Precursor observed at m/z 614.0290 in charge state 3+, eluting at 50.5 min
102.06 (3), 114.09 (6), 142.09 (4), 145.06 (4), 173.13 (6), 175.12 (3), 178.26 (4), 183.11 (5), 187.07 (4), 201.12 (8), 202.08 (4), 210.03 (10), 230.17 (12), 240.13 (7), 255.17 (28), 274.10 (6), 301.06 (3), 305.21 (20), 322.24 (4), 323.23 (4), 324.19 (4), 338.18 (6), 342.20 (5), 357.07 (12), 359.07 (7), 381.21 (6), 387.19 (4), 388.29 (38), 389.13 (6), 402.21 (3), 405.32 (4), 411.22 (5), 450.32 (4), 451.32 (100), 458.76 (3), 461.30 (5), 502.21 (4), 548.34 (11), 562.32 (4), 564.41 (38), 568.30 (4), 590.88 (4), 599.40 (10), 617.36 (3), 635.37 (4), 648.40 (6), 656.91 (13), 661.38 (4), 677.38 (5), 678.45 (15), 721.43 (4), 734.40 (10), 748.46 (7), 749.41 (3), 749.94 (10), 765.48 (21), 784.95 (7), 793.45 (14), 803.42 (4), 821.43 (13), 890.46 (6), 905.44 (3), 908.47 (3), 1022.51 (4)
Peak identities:
| m/z | ion |
|---|---|
| 451.32 | y1 |
| 564.41 | y2 |
| 255.17 | b2 |
| 765.48 | y4 |
| 305.21 | cleaved tag |
| 678.45 | y3 |
| 793.45 | y9++ |
| 656.91 | y6++ |
| 548.34 | int DK[TMTpro] |
| 749.94 | y8++ |
| 599.40 | y5++ |
| 734.40 | int GEDK[TMTpro] |
| 201.12 | int LS |
| 784.95 | y9-NH3++ |
| 748.46 | y4-NH3 |
| 648.40 | y6-NH3++ |
| 381.21 | b4-H2O |
| 114.09 | a1 |
| 389.13 | int SGED |
| 274.10 | int SGE |
| 173.13 | int LS-CO |
| 342.20 | b3 |
| 183.11 | int LS-H2O |
| 677.38 | int EDK[TMTpro] |
| 324.19 | b3-H2O |
| 187.07 | int GE |
| 721.43 | y7++ |
| 635.37 | int DK[TMTpro]S |
| 590.88 | y5-NH3++ |
| 202.08 | int SN |
| 142.09 | b1 |
| 145.06 | int SG |
| 387.19 | int LSGE |
| 102.06 | Imm-E |
| 617.36 | int DK[TMTpro]S-H2O |
Peptide candidates:
1. [Acetyl]-VLSGEDK[TMTpro]SNIK[TMTpro], very strong
Modifications: acetylation on the N-terminus, a TMTpro tag on K7 and a TMTpro tag on K11 | Elemental formula: C68[13C]14H140N16[15N]4O26 | Monoisotopic mass: 1839.0599 Da | Matched intensity: 68% | Bond coverage: 10 of 10 | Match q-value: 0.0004 | Precursor neutral mass: 1839.065 Da | Order not shown by the fragments: none

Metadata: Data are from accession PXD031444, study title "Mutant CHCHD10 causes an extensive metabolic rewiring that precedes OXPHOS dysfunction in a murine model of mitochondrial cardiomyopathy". The biological source of the sample is Mus musculus. The sample: material: heart. The protease used was trypsin. Peptides were fragmented with HCD and the spectra were recorded on Orbitrap Fusion Lumos.